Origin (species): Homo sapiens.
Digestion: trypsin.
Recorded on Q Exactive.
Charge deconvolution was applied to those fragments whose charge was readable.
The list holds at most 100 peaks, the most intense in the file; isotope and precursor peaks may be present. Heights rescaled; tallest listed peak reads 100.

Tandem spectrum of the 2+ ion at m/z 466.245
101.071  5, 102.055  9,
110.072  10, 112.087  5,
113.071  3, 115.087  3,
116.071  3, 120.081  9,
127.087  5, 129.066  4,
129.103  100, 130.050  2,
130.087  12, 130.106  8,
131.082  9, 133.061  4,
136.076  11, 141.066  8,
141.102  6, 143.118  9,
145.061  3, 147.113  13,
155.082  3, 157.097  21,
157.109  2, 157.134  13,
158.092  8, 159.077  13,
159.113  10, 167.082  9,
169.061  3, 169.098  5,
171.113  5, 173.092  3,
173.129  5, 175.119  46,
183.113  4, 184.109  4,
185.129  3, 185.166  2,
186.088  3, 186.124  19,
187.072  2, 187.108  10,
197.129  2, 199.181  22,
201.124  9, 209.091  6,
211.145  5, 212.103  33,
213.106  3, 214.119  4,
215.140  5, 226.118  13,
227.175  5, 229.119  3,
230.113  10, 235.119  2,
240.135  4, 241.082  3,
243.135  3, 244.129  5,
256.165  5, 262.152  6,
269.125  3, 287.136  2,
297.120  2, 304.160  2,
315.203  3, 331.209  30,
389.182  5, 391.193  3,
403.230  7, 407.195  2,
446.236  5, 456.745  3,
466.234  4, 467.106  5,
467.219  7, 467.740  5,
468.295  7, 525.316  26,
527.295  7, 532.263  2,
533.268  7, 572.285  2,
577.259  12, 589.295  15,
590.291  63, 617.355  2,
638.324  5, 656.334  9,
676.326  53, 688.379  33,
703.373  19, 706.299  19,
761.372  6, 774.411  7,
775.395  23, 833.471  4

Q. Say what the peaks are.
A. y1 (175.119), y2 (304.160), y3 (403.230), y5 (589.295), y6 (676.326), y7 (775.395), b2 (157.097), b3 (256.165), y1-H2O (157.109), y1-NH3 (158.092), y2-NH3 (287.136), a2 (129.103), VSG-H2O internal (226.118), VSG internal (244.129), imm. E (102.055), imm. R-NH3 (112.087), a2 M+1 (130.106)

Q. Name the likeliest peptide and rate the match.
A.
1) GVVSGEVER	99%

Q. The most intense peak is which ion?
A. The peak at m/z 129.103 is the ion a2, which here means the first 2 residues (GV), charge 1+, minus CO.

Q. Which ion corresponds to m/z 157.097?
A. The ion b2 gives the peak at m/z 157.097; it corresponds to the first 2 residues (GV), charge 1+.

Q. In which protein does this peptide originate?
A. CCAAT/enhancer-binding protein zeta (CEBPZ, Q03701), residues 418 to 426.